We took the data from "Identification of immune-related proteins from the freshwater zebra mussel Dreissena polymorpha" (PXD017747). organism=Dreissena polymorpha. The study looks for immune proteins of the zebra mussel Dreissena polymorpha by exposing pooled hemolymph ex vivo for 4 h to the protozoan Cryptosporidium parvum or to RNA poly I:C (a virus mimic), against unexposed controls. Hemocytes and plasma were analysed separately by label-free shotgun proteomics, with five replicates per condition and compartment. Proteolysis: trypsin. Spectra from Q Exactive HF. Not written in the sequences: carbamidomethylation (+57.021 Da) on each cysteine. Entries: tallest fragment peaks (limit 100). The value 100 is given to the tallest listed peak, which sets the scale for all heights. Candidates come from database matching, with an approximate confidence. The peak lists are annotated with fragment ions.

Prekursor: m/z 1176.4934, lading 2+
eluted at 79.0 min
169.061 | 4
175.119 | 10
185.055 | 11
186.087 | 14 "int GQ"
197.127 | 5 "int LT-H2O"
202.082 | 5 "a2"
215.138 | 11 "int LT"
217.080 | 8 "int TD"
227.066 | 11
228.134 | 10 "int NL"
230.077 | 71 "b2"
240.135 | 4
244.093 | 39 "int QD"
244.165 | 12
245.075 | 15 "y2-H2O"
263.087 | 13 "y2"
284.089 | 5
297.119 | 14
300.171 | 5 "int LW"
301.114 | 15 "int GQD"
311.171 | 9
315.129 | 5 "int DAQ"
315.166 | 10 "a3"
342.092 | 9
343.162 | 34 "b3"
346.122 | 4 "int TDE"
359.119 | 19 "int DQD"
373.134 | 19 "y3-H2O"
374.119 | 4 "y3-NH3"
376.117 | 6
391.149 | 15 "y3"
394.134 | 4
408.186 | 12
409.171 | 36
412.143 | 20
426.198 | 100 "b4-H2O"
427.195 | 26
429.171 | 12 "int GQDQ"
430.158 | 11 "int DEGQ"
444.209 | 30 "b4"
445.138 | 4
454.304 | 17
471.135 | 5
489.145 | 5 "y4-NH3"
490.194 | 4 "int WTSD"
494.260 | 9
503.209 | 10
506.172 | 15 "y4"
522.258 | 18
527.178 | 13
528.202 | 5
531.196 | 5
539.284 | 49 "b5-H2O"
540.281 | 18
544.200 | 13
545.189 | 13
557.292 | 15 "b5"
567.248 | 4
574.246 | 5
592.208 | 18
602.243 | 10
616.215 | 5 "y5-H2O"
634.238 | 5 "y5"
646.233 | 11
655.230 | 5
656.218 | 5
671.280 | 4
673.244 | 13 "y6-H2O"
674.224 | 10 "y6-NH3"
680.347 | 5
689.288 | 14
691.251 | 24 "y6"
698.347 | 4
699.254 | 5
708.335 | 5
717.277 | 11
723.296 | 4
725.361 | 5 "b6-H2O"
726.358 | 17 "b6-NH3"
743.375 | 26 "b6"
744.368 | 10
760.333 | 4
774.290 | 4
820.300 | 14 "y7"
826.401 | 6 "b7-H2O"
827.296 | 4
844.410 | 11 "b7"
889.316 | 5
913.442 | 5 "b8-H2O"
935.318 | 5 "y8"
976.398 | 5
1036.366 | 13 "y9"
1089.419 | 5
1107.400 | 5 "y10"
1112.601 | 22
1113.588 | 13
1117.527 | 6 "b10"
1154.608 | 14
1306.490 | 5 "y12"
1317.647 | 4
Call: DNLTLWTSDAQATDEGQDQDE (confidence 0.99)
Chemical formula: C95H142N26O44
Calculated monoisotopic mass: 2350.9673 Da
Intensity explained: 59%
Protein: 14-3-3 domain-containing protein (DPMN_086258, A0A9D3YH81)
Taxon: Dreissena polymorpha
Order taken from the database: D1-N2, S8-D9, D20-E21